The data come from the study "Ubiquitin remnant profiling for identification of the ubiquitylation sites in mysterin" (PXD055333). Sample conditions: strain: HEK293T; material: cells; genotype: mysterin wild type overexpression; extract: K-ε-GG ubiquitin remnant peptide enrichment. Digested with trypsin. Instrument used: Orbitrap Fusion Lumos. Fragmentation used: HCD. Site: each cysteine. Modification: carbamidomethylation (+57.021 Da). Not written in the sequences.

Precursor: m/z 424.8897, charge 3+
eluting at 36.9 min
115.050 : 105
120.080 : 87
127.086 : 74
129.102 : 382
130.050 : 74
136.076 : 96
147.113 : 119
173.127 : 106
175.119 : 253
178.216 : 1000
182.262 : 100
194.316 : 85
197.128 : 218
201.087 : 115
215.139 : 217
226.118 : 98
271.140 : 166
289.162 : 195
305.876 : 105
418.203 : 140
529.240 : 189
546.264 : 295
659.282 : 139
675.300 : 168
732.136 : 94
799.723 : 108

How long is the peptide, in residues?
Residues: 9.

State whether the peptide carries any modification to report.
Yes, it is modified: a diglycine remnant of ubiquitin on K4.

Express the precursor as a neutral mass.
By the relation M = (m/z − 1.00728) × 3, M is 1271.647 Da.

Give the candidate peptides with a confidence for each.
1. EILK[+114.0429]EQENR - high

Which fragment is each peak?
175.12 [y1], 215.14 [a2], 289.16 [y2], 418.20 [y3], 529.24 [y4-17], 546.26 [y4], 675.30 [y5]

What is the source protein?
Parkinson disease protein 7 (PARK7, Q99497), residues 90 to 98.

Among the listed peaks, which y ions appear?
y1, y2, y3, y4 and y5.

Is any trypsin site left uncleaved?
Zero.

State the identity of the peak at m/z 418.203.
m/z 418.203 represents y3, namely the last 3 residues (ENR), charge 1+.